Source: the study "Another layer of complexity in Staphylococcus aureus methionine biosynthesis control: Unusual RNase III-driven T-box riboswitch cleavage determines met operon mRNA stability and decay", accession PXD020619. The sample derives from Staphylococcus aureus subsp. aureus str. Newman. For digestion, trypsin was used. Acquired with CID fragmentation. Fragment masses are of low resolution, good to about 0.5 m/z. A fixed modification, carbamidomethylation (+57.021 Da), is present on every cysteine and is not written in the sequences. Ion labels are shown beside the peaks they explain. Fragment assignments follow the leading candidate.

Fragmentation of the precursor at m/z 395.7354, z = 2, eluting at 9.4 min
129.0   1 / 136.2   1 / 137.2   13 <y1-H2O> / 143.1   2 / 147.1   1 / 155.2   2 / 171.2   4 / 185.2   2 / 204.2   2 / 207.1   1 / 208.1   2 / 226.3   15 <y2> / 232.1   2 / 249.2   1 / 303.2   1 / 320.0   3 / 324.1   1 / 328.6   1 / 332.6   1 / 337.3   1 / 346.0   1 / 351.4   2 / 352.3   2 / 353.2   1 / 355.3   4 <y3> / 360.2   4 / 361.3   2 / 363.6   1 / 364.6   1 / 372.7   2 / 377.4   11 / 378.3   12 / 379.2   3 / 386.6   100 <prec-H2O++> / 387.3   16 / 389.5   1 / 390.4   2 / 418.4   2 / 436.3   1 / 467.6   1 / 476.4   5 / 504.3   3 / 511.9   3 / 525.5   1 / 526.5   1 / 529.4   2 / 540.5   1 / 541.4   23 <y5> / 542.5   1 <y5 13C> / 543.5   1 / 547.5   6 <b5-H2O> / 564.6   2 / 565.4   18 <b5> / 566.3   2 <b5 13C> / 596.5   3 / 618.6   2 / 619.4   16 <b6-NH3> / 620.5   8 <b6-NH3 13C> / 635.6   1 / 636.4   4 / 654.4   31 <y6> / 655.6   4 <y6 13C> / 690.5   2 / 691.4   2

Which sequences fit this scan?
K[Label:13C(6)15N(2)]LADEAK[Label:13C(6)15N(2)]
Estimated confidence: 99%